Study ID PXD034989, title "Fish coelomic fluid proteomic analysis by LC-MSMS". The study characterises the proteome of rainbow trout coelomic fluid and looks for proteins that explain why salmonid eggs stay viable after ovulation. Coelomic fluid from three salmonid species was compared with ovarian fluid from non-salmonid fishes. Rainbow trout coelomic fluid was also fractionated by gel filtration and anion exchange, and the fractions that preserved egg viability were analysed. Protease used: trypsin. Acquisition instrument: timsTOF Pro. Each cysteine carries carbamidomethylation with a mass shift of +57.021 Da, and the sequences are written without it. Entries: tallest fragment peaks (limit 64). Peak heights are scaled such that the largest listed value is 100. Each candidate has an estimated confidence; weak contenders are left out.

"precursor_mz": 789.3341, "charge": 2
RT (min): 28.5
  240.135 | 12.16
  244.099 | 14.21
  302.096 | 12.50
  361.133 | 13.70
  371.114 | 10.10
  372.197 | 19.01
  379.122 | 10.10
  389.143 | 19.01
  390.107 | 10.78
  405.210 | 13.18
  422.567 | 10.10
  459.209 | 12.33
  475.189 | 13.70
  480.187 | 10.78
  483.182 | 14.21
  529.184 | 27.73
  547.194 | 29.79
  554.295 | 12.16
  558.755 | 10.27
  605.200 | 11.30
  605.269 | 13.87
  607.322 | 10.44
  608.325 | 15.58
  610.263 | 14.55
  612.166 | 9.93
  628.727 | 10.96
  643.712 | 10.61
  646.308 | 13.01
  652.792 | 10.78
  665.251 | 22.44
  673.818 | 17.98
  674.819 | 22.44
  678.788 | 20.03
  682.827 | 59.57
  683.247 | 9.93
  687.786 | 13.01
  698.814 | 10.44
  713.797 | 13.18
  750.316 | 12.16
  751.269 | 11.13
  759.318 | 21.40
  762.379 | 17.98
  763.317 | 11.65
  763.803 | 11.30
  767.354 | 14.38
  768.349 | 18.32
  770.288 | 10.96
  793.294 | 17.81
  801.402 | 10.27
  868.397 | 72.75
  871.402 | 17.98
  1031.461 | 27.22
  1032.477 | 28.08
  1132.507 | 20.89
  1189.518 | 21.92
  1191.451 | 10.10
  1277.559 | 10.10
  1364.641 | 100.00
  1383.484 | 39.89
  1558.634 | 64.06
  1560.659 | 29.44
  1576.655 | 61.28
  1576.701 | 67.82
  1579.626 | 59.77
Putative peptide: GEDSGTYTCFAQNK (confident, 99%)
Modified residues: only the fixed ones; Formula: C65H96N18O26S; Calculated monoisotopic mass: 1576.6464 Da; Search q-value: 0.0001; Neutral mass: 1576.654 Da; Order not shown by the fragments: G1-D3, F10-K14
Fragment matches:
  240.135 | 12.16 "unassigned"
  244.099 | 14.21 "unassigned"
  302.096 | 12.50 "b3"
  361.133 | 13.70 "DSGT internal"
  371.114 | 10.10 "b4-18"
  372.197 | 19.01 "unassigned"
  379.122 | 10.10 "unassigned"
  389.143 | 19.01 "unassigned"
  390.107 | 10.78 "unassigned"
  405.210 | 13.18 "unassigned"
  422.567 | 10.10 "unassigned"
  459.209 | 12.33 "unassigned"
  475.189 | 13.70 "unassigned"
  480.187 | 10.78 "TCFA internal"
  483.182 | 14.21 "unassigned"
  529.184 | 27.73 "b6-18"
  547.194 | 29.79 "b6"
  554.295 | 12.16 "unassigned"
  558.755 | 10.27 "unassigned"
  605.200 | 11.30 "unassigned"
  605.269 | 13.87 "unassigned"
  607.322 | 10.44 "y5"
  608.325 | 15.58 "unassigned"
  610.263 | 14.55 "unassigned"
  612.166 | 9.93 "unassigned"
  628.727 | 10.96 "unassigned"
  643.712 | 10.61 "unassigned"
  646.308 | 13.01 "unassigned"
  652.792 | 10.78 "unassigned"
  665.251 | 22.44 "unassigned"
  673.818 | 17.98 "unassigned"
  674.819 | 22.44 "unassigned"
  678.788 | 20.03 "unassigned"
  682.827 | 59.57 "unassigned"
  683.247 | 9.93 "unassigned"
  687.786 | 13.01 "y12-17^2"
  698.814 | 10.44 "unassigned"
  713.797 | 13.18 "unassigned"
  750.316 | 12.16 "y6-17"
  751.269 | 11.13 "unassigned"
  759.318 | 21.40 "unassigned"
  762.379 | 17.98 "unassigned"
  763.317 | 11.65 "unassigned"
  763.803 | 11.30 "unassigned"
  767.354 | 14.38 "y6"
  768.349 | 18.32 "unassigned"
  770.288 | 10.96 "unassigned"
  793.294 | 17.81 "b8-18"
  801.402 | 10.27 "unassigned"
  868.397 | 72.75 "y7"
  871.402 | 17.98 "unassigned"
  1031.461 | 27.22 "y8"
  1032.477 | 28.08 "unassigned"
  1132.507 | 20.89 "y9"
  1189.518 | 21.92 "y10"
  1191.451 | 10.10 "unassigned"
  1277.559 | 10.10 "unassigned"
  1364.641 | 100.00 "unassigned"
  1383.484 | 39.89 "unassigned"
  1558.634 | 64.06 "unassigned"
  1560.659 | 29.44 "unassigned"
  1576.655 | 61.28 "unassigned"
  1576.701 | 67.82 "unassigned"
  1579.626 | 59.77 "unassigned"